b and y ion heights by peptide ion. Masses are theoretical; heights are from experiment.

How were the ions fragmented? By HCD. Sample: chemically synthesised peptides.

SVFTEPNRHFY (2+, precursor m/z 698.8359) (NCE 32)
1210.564	3799 = y9
1068.522	1000 = b9
1063.496	4099 = y8
962.448	2400 = y7
931.463	800 = b8
833.405	10000 = y6
736.353	400 = y5
622.310	300 = y4
608.299	400 = b10^2
605.786	2100 = y9^2
534.765	600 = b9^2
532.251	400 = y8^2
481.728	300 = y7^2
466.208	600 = y3
435.224	500 = b4
417.206	1500 = y6^2
334.176	1000 = b3
329.150	900 = y2
187.108	3301 = b2
182.081	500 = y1

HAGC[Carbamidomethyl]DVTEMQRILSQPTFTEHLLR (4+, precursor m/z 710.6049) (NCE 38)
1328.696	862 = y11
1276.605	517 = b22^2
1113.605	3621 = y9
1100.581	1207 = y18^2
1016.552	2585 = y8
915.505	4827 = y7
863.904	1207 = b15^2
799.874	1207 = b14^2
768.436	5171 = y6
756.358	1379 = b13^2
699.816	1897 = b12^2
667.389	2759 = y5
643.274	3103 = b11^2
640.251	2241 = b6
557.306	862 = y9^2
541.182	4138 = b5
538.346	6035 = y4
458.256	862 = y7^2
426.155	1035 = b4
401.287	2413 = y3
384.722	690 = y6^2
288.203	5864 = y2
269.677	2241 = y4^2
266.125	690 = b3
209.103	10000 = b2
175.119	6553 = y1

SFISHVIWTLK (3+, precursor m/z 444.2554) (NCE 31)
983.567	1700 = y8
896.535	1300 = y7
784.435	200 = b7
759.476	6401 = y6
671.351	500 = b6
660.408	5801 = y5
622.364	800 = y10^2
572.283	400 = b5
548.829	4800 = y9^2
547.324	3799 = y4
536.285	200 = b9^2
492.287	10000 = y8^2
448.771	10000 = y7^2
361.245	2200 = y3
348.192	200 = b3
286.645	100 = b5^2
260.197	2300 = y2
235.108	2800 = b2
147.113	4399 = y1

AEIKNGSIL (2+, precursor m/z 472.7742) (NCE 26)
873.504	500 = y8
813.446	5898 = b8
744.461	8599 = y7
700.362	8999 = b7
631.377	3899 = y6
556.309	300 = b5
503.282	300 = y5
442.266	300 = b4
407.227	200 = b8^2
372.734	400 = y7^2
350.685	1100 = b7^2
314.171	700 = b3
245.186	1700 = y2
201.087	5801 = b2
132.102	10000 = y1

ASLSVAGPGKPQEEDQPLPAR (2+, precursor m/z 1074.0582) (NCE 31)
1689.855	2100 = y16
1618.818	2200 = y15
1561.797	2300 = y14
1466.712	1801 = b15
1407.723	900 = y12
1279.628	10000 = y11
995.024	1100 = y19^2
938.482	1700 = y18^2
894.966	800 = y17^2
845.431	2400 = y16^2
809.913	2700 = y15^2
796.431	1000 = y7
781.402	2300 = y14^2
681.404	3799 = y6
553.346	1500 = y5
359.193	700 = b4
343.209	2000 = y3
175.119	1400 = y1